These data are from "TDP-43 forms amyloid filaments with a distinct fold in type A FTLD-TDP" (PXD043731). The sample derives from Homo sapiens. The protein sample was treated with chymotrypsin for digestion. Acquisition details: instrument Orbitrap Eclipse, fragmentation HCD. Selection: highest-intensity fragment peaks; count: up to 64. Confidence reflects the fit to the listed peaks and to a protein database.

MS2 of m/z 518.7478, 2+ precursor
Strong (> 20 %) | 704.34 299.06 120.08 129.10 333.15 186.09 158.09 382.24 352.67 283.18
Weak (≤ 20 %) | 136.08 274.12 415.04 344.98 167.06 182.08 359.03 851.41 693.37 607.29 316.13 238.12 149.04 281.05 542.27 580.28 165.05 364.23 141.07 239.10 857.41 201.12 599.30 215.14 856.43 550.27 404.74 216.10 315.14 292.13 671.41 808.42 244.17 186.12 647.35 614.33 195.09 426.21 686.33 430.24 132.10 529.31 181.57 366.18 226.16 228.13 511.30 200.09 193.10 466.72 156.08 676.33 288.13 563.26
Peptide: NAFPGKVC[Carbamidomethyl]GS
Match confidence: good, 90%
Monoisotopic mass: 1035.4808 Da
Mass error: +0.3 ppm
Intensity explained: 46%
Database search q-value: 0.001
Precursor neutral mass: 1035.481 Da
Termini: one end was not made by the enzyme
Ion assignments:
* 120.08 = immonium F
* 158.09 = a2
* 186.09 = b2
* 283.18 = int. PGK
* 315.14 = b3-H2O
* 316.13 = b3-NH3
* 333.15 = b3
* 352.67 = y7^2+
* 382.24 = int. PGKV
* 426.21 = y8^2+
* 430.24 = int. FPGK
* 542.27 = int. PGKVC[Carbamidomethyl]
* 550.27 = y5
* 599.30 = int. PGKVC[Carbamidomethyl]G
* 607.29 = y6
* 686.33 = y7-H2O
* 704.34 = y7
* 851.41 = y8